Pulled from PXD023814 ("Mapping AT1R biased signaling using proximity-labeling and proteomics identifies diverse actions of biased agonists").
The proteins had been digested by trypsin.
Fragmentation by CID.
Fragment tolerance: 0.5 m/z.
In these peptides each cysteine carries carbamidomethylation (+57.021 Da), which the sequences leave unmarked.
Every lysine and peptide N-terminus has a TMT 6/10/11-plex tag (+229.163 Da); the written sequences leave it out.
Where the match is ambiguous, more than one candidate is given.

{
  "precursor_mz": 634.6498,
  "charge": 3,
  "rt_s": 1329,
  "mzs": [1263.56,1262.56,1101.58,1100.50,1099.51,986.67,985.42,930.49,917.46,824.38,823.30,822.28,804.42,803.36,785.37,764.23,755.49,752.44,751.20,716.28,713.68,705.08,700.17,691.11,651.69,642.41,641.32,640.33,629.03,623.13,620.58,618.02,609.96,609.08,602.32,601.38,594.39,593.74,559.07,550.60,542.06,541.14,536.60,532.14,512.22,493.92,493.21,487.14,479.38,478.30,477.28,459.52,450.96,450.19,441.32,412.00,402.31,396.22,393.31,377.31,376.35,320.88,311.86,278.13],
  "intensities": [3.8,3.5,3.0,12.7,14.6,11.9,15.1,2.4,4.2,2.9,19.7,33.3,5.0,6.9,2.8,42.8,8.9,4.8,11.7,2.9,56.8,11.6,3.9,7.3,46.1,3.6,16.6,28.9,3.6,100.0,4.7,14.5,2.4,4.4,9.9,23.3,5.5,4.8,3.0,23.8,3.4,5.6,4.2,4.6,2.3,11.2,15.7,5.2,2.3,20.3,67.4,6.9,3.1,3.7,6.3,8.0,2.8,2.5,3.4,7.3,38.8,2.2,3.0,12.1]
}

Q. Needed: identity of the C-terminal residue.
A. Residue: lysine (K).

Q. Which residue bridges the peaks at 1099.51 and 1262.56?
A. Gap 163.05: tyrosine (Y), residue mass 163.06.

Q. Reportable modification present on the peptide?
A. No, nothing to report.

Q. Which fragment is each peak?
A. 376.35 -> y1; 477.28 -> y2; 640.33 -> y3; 803.36 -> y4; 917.46 -> y5; 751.20 -> b4; 822.28 -> b5; 412.00 -> b5^2; 985.42 -> b6; 493.21 -> b6^2; 1099.51 -> b7; 550.60 -> b7^2; 1262.56 -> b8; 713.68 -> b9^2; 764.23 -> b10^2; 785.37 -> y4-H2O; 594.39 -> a3; 377.31 -> y1 isotope; 478.30 -> y2 isotope; 823.30 -> b5 isotope; 1100.50 -> b7 isotope

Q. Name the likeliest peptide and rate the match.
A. DYNEAYNYYTK (very high)

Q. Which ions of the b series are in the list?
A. b4, b5, b6, b7, b8, b9 and b10.

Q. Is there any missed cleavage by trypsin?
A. No, none.

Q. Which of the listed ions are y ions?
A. y1, y2, y3, y4 and y5.